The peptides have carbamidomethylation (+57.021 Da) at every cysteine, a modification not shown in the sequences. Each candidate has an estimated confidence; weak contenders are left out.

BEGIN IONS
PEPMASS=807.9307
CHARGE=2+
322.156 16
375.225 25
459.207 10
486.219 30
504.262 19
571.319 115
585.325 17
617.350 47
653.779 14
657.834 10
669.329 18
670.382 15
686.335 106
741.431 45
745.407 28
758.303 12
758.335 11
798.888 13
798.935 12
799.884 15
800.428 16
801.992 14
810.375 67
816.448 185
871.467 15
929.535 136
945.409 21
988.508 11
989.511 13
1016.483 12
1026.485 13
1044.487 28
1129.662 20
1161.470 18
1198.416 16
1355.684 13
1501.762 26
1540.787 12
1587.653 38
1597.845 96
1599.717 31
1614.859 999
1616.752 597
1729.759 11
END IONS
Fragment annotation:
  375.225 y3
  459.207 internal EEK[Lactyl]
  486.219 b4
  504.262 y4
  617.350 y5
  686.335 b5
  745.407 y6
  798.935 precursor-H2O^2+
  816.448 y7
  929.535 y8
  1129.662 y9
  1501.762 y12
  1614.859 precursor
Hits:
* LNEEK[Lactyl]IAQLEEVK: 75%
Precursor neutral mass: 1613.847 Da

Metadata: Source organism: Mus musculus. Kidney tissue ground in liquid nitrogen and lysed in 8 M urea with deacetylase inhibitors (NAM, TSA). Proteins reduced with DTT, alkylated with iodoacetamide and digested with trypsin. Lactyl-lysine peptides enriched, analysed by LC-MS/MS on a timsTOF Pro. Experimental condition: material: kidney. The digesting enzyme was trypsin. The instrument used was timsTOF Pro. Charge deconvolution was applied to those fragments whose charge was readable.